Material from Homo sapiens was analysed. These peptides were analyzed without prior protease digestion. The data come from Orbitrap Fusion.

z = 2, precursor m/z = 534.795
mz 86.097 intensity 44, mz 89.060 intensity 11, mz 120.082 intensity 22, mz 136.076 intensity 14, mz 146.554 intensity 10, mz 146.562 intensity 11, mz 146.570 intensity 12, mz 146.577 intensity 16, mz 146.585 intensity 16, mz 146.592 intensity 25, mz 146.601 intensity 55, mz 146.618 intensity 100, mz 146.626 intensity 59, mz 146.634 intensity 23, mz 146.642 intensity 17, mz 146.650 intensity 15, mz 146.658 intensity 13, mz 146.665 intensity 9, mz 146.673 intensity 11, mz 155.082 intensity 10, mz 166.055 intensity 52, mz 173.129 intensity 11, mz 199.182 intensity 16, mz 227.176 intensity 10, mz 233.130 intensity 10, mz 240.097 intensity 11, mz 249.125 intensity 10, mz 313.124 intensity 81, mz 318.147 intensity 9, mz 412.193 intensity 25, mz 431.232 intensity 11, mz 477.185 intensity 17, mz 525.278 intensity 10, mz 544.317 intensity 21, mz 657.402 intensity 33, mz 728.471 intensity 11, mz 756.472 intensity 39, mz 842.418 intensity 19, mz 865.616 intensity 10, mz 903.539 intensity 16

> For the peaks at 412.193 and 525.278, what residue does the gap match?
The spacing of 113.085 matches leucine or isoleucine (L/I), whose residue mass is 113.084.

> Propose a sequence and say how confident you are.
LLGPYLVFM(ox) (99%)

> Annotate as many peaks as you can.
86.097 [Imm-L/I], 120.082 [Imm-F], 136.076 [Imm-Y], 155.082 [int GP], 166.055 [y1], 199.182 [a2], 227.176 [b2], 249.125 [y2-CH4SO], 313.124 [y2], 318.147 [int GPY], 412.193 [y3], 431.232 [int LGPY], 525.278 [y4], 544.317 [b5], 657.402 [b6], 756.472 [b7], 842.418 [y7], 903.539 [b8]

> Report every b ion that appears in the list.
b2, b5, b6, b7 and b8.